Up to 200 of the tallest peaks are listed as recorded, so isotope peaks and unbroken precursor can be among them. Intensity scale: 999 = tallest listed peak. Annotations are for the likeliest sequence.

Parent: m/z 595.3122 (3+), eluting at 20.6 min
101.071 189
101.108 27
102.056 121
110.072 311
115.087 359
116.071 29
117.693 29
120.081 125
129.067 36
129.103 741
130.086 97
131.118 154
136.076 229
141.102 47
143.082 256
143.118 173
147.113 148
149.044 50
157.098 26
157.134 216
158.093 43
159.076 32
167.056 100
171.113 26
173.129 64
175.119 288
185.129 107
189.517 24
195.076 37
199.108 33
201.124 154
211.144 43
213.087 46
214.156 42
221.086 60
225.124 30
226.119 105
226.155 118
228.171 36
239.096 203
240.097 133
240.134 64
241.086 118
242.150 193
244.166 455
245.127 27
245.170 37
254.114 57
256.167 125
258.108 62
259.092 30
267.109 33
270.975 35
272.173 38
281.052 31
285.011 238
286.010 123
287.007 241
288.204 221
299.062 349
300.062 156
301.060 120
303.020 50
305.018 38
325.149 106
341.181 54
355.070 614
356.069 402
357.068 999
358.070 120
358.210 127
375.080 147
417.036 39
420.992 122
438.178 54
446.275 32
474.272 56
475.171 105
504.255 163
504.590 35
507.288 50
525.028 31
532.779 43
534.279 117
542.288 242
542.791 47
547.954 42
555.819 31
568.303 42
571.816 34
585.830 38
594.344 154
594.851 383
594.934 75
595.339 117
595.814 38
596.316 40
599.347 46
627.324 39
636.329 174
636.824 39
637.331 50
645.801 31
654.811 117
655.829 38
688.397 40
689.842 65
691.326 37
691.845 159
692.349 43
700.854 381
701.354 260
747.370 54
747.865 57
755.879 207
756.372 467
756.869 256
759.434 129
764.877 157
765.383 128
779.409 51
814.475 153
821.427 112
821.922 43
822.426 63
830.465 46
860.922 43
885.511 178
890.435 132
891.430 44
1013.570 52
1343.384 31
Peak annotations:
immonium Q 101.071
immonium K 101.108
immonium E 102.056
a2 115.087
y1-H2O 129.103
y1-NH3 130.086
b2 143.082
y1 147.113
y2-H2O 226.155
a3 228.171
y2 244.166
y2 M+1 245.170
b3 256.167
y3-NH3 341.181
y3 358.210
y9 2+ 507.288
y14 3+ 547.954
y10 2+ 571.816
y5 599.347
y11-H2O 2+ 627.324
y11 2+ 636.329
y12-H2O 2+ 691.845
y12-H2O 2+ M+1 692.349
y12 2+ 700.854
y12 2+ M+1 701.354
y13-H2O 2+ 755.879
y13-NH3 2+ 756.372
y13-NH3 2+ M+1 756.869
y13 2+ 764.877
y13 2+ M+1 765.383
y7 814.475
y14 2+ 821.427
y14 2+ M+1 821.922
y14 2+ M+2 822.426
y8 885.511
y9 1013.570
ID: AALQEEEQASKQINPK, confident, 99%
Monoisotopic mass: 1782.9112 Da | Precursor mass error: +2.0 ppm | Protein match: Kinesin-like protein KIF2A (KIF2A, O00139) | Location: 686-701 | Organism: Homo sapiens | Stretches of unproven order: S10-K11, Q12-I13

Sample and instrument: The sample originates from Homo sapiens. Sample details: material: peripheral blood mononuclear cells; treatment: inflammatory stimulation plus dexamethasone; extract: cytoplasmic proteins. The digesting enzyme was trypsin. The peptide ions were fragmented by HCD.